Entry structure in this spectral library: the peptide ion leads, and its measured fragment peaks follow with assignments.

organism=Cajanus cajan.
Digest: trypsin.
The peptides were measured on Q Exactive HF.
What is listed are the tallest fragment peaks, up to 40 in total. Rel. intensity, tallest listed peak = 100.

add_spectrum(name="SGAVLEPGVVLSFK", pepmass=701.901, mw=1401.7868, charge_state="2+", mz_array=np.array([136.076,143.118,145.061,147.113,155.082,171.076,175.119,185.165,201.124,213.160,216.098,226.155,243.134,244.166,254.150,269.162,287.171,297.156,315.166,325.224,329.183,353.218,365.183,381.214,400.256,428.251,438.307,464.251,466.303,494.297,553.335,593.367,652.392,680.383,749.456,828.500,846.508,957.538,975.550,1088.635]), intensity_array=np.array([11,5,35,10,14,24,8,10,5,10,77,4,11,5,29,5,23,4,35,13,5,22,6,19,5,9,6,9,15,23,13,20,4,5,6,4,100,13,14,22]), ann=["","","b2","y1","internal-PG","","","internal-VL-CO","internal-LS","internal-VL","b3","","internal-LE","","internal-PGV","","a4","b4-H2O","b4","","","internal-PGVV","","y3","a5","b5","","","internal-PGVVL","y4","internal-PGVVLS","y5","","","y7","y8-H2O","y8","y9-H2O","y9","y10"])
Chance of being right: 0.99

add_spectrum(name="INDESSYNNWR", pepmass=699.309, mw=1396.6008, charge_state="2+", mz_array=np.array([136.076,147.113,158.092,166.061,175.111,175.119,183.113,223.156,228.134,230.078,234.124,235.107,244.165,245.077,251.150,263.103,273.119,302.578,326.135,343.161,359.119,361.199,420.187,437.214,475.240,589.284,665.256,674.261,682.284,752.348,787.345,839.380,926.411,1032.518,1033.525,1037.444,1055.454,1146.605,1170.481,1284.516]), intensity_array=np.array([8,5,13,16,4,82,9,4,11,7,5,9,9,3,28,22,10,13,4,11,5,4,18,100,5,16,3,4,12,15,3,30,61,4,5,9,27,10,47,17]), ann=["immonium Y","","y1-NH3","","","y1","","","b2","internal-ND","","","","internal-DE","","","","","b3-NH3","b3","internal-NDE","y2","","","y3","y4","","","","y5","","y6","y7","","","y8-H2O","y8","","y9","y10"])
Chance of being right: 0.99

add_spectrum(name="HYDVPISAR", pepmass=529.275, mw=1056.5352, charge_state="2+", mz_array=np.array([136.076,141.102,158.093,169.097,175.119,183.149,195.113,210.026,222.221,228.113,237.123,256.108,272.172,273.134,298.176,301.129,316.163,376.193,379.711,386.215,398.146,416.156,454.733,455.664,489.278,501.240,511.268,515.227,526.299,543.325,590.325,642.394,661.363,740.398,757.421,813.268,845.448,910.322,920.484,944.481]), intensity_array=np.array([10,10,9,9,29,7,10,6,16,17,6,6,9,57,7,42,9,8,13,32,25,22,8,30,12,8,5,8,14,63,33,100,37,7,86,25,19,15,80,9]), ann=["immonium Y","","y1-NH3","","y1","","","","","","","","","a2","internal-PIS","b2","y3-NH3","","","","b3-H2O","b3","","","","","","b4","y5-NH3","y5","","y6","","y7-NH3","y7","","","","y8",""])
Chance of being right: 0.99

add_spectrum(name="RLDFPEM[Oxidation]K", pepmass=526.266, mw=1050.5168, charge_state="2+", mz_array=np.array([130.086,136.076,147.113,175.119,187.144,199.180,212.139,222.156,227.102,228.098,230.150,235.119,256.093,294.148,315.167,341.182,342.129,368.192,381.224,385.219,451.247,456.245,485.260,494.267,504.293,515.260,532.288,603.313,629.341,678.366,713.360,730.388,741.352,758.383,824.374,838.404,841.419,859.431,910.444,939.453]), intensity_array=np.array([18,6,18,6,10,6,9,21,8,6,36,6,7,15,6,6,6,10,8,78,6,6,8,50,9,7,75,8,6,5,9,46,10,100,9,10,17,15,8,8]), ann=["y1-NH3","","y1","","","","","","internal-PE","","y2-CH4SO","","","y2","","","","b3-NH3","","b3","","y4-CH4SO","","precursor-CH4SO++","a4","b4-NH3","b4","y5-CH4SO","b5","","","a6","b6-NH3","b6","","","b7-CH4SO","","",""])
Chance of being right: 0.99